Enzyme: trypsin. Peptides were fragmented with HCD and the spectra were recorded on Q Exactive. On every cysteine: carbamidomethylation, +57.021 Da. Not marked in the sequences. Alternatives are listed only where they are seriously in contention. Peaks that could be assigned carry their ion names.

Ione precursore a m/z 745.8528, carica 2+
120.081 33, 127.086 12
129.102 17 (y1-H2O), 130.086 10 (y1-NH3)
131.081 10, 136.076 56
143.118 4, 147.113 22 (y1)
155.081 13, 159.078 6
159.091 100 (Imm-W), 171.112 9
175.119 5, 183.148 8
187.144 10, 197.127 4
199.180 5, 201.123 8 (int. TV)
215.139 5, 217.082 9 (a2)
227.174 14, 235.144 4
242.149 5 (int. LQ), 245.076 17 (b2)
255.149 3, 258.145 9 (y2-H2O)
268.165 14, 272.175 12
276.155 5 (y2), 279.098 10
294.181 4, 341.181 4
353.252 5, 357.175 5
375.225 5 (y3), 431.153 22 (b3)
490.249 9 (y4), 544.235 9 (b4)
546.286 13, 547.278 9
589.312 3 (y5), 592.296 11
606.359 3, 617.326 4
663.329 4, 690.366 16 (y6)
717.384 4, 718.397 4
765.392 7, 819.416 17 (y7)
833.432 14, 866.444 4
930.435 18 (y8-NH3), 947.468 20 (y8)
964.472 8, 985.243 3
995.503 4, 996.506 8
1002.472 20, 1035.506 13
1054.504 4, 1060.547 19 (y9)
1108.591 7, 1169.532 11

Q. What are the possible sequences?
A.
- DEWLQETVDVEK, very strong, 99%

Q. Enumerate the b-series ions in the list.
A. b2, b3 and b4.

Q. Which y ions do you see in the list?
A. y1, y2, y3, y4, y5, y6, y7, y8 and y9.